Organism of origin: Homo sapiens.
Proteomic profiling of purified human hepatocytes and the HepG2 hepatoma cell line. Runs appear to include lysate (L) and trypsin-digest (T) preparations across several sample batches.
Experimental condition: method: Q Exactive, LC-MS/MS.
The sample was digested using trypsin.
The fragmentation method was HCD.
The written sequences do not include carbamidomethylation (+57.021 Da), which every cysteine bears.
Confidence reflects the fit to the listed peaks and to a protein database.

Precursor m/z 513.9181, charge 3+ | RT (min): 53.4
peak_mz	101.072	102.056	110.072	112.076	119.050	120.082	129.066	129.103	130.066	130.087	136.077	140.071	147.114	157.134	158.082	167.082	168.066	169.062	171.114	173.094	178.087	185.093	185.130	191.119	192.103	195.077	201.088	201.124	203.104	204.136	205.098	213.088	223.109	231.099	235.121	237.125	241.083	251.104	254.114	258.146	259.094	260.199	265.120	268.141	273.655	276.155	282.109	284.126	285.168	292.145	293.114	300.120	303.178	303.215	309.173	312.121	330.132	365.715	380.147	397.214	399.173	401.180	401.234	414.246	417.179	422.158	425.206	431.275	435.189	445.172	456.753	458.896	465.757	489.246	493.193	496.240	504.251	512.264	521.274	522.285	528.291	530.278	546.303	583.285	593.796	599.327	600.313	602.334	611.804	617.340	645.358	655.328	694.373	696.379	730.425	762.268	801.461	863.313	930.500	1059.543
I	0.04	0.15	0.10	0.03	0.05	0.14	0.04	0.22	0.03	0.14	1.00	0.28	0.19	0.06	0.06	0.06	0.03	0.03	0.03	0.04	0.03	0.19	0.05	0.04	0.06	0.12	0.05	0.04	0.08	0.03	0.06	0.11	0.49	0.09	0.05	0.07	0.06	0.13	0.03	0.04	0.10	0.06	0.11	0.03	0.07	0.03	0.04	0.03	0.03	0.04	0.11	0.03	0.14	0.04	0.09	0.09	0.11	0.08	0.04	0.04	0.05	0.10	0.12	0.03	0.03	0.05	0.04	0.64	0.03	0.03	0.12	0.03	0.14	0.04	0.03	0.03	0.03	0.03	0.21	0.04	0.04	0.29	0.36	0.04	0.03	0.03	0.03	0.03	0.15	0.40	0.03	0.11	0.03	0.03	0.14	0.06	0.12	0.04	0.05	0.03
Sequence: ETSYEEALAN[+0.9840]QRK
Confidence: secure, 98%
PTMs: deamidation on N10
Chemical formula: C64H102N18O26
Protein match: Ribosome-binding protein 1 (RRBP1, Q9P2E9)
Position in protein: 35-47
Protein's organism: Homo sapiens
Precursor neutral mass: 1538.732 Da
Labelled peaks: immonium Y = 136.077 | y3 = 431.275 | internal-SY-CO = 223.109 | y5 = 617.340 | y4 = 546.303 | y9(2+) = 530.278 | y1-H2O = 129.103 | y9-H2O(2+) = 521.274 | y1 = 147.114 | a1 = 102.056 | y10(2+) = 611.804 | y6 = 730.425 | y8(2+) = 465.757 | y1-NH3 = 130.087 | internal-SY = 251.104 | y8-H2O(2+) = 456.753 | y7(2+) = 401.234 | y7 = 801.461 | internal-YE = 293.114 | internal-EEA = 330.132 | b2-H2O = 213.088 | internal-YE-CO = 265.120 | y11(2+) = 655.328 | internal-EE = 259.094 | b2 = 231.099 | y5(2+) = 309.173 | internal-EEA-H2O = 312.121 | y6(2+) = 365.715 | a2 = 203.104 | y4(2+) = 273.655 | internal-AL-CO = 157.134 | internal-EE-H2O = 241.083 | y8 = 930.500 | internal-EA = 201.088 | internal-AL = 185.130 | internal-YEE = 422.158 | y2 = 303.215 | immonium Q = 101.072 | internal-EA-CO = 173.094 | internal-SYE = 380.147 | y4-H2O = 528.291 | y9 = 1059.543 | internal-QR = 285.168 | y5-NH3 = 600.313 | b3-H2O = 300.120 | internal-YEEA = 493.193 | y3-NH3 = 414.246